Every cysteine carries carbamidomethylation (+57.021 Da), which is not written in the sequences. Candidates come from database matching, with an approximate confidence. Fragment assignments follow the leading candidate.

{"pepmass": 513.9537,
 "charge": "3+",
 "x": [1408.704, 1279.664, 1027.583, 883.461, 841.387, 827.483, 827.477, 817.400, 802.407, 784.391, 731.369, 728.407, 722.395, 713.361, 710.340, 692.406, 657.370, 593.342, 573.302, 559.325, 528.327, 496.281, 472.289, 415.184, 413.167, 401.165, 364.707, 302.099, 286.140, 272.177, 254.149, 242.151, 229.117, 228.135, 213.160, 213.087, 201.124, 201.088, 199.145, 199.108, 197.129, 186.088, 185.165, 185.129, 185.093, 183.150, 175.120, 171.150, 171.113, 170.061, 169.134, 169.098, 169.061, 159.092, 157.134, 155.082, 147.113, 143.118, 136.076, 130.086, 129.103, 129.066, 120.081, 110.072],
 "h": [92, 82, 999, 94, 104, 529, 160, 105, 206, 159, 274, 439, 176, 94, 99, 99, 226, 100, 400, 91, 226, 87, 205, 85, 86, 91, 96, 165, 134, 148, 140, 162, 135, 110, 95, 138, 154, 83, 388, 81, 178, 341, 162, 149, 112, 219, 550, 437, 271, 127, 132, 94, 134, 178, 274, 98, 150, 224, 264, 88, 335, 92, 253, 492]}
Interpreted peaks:
175.120,y(1) +R
573.302,y(5)
731.369,y(7) +GT
802.407,y(8) +A
186.088,b(2) +GQ
713.361,y(7)-H2O
784.391,y(8)-H2O
883.461,y(9)-H2O
169.061,b(2)-NH3
ID: GQIVAAVVAGTPETAR (confidence 90%)
Molecular formula: C66H114N20O22 | Backbone bonds with an ion: 5 of 15 | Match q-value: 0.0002 | Protein's organism: Streptomyces rimosus | Order not shown by the fragments: G1-Q2, I3-V8, G10-T11, P12-A15

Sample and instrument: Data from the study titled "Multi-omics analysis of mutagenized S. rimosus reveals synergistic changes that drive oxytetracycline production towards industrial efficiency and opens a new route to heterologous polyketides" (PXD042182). The analysed material came from Streptomyces rimosus subsp. rimosus. Sample conditions: material: cells. Protease for the digest: trypsin. MS/MS acquired on Q Exactive HF. Where isotope peaks gave a fragment's charge, it was converted to its singly charged m/z.